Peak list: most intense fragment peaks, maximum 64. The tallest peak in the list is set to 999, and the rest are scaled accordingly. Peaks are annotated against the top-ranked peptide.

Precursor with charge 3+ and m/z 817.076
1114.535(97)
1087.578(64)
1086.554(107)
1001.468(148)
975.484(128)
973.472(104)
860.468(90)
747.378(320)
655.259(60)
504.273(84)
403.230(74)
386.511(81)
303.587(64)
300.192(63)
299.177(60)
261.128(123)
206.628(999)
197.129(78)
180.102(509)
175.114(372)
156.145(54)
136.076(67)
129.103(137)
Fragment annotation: y3+ +VER 403.230, y4+ +T 504.273, y6+ +GW 747.378, y7+ +I 860.468, y8+ +D 975.484, b2+ +IM(+15.99) 261.128, b17++ 973.472, b2-CH4SO+ 197.129
First choice: IM(+15.99)DSNKETLANQLDIGWTVER
Conf.: 0.90
Elemental formula: C104H169N29O37S | Calculated monoisotopic mass: 2448.1955 Da | Intensity explained: 26% | Backbone bonds with an ion: 6 of 20 | Measured neutral mass: 2448.206 Da | Stretches of unproven order: I1-M2, D3-L13, G16-W17, V19-R21

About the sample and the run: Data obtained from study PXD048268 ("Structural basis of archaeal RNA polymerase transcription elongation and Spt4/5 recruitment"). Derived from Pyrococcus furiosus. Sample details: material: His-tag affinity eluate from cell lysate; genotype: His-tagged rpoD (RNA polymerase subunit D); treatment: pulldown bait: His-tagged RNA polymerase; time: 12 hours growth; medium: half-strength SME with yeast extract, peptone, pyruvate; setting: 95 °C, anaerobic. Enzyme: trypsin. Data acquired on Q Exactive HF.